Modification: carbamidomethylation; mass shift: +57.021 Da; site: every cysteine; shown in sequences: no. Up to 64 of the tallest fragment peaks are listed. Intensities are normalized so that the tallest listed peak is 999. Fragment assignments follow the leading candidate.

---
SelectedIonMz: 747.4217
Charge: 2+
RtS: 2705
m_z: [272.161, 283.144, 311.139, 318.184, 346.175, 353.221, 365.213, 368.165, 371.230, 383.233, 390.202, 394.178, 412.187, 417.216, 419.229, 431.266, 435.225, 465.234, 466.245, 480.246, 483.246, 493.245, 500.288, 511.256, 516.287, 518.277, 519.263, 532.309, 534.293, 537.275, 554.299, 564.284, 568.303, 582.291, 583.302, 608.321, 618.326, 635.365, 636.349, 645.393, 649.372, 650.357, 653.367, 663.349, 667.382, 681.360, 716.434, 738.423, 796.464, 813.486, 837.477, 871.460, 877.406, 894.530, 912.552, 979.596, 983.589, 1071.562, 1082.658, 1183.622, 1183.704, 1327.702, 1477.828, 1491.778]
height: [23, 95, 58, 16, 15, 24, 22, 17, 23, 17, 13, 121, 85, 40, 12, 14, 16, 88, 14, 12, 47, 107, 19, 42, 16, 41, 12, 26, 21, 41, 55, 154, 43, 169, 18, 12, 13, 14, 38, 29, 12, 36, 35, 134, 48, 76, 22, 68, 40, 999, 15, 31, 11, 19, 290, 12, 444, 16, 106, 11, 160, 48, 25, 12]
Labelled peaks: 431.266 -> y(4), 532.309 -> y(5) +T, 645.393 -> y(6) +L, 716.434 -> y(7) +A, 813.486 -> y(8) +P, 912.552 -> y(9) +V, 983.589 -> y(10) +A, 1082.658 -> y(11) +V, 1183.704 -> y(12) +T, 311.139 -> b(2) +FY, 412.187 -> b(3) +T, 511.256 -> b(4) +V, 582.291 -> b(5) +A, 681.360 -> b(6) +V, 796.464 -> y(8)-NH3, 394.178 -> b(3)-H2O, 493.245 -> b(4)-H2O, 564.284 -> b(5)-H2O, 663.349 -> b(6)-H2O, 283.144 -> a(2), 554.299 -> a(5), 653.367 -> a(6), 738.423 -> precursor-H2O++, 272.161 -> internal TVA, 371.230 -> internal TVAV, 435.225 -> internal YTVA
What it could be:
1. FYTVAVPALTNAVK: very high
Modifications: none
Molecular formula: C71H112N16O19
Calculated monoisotopic mass: 1492.8290 Da
Precursor error: -0.1 ppm
Intensity explained: 79%
Observed mass: 1492.829 Da

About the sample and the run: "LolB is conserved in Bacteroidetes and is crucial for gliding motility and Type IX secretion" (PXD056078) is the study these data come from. This sample is of Flavobacterium johnsoniae origin. Protease: trypsin. The instrument in this experiment was timsTOF Pro.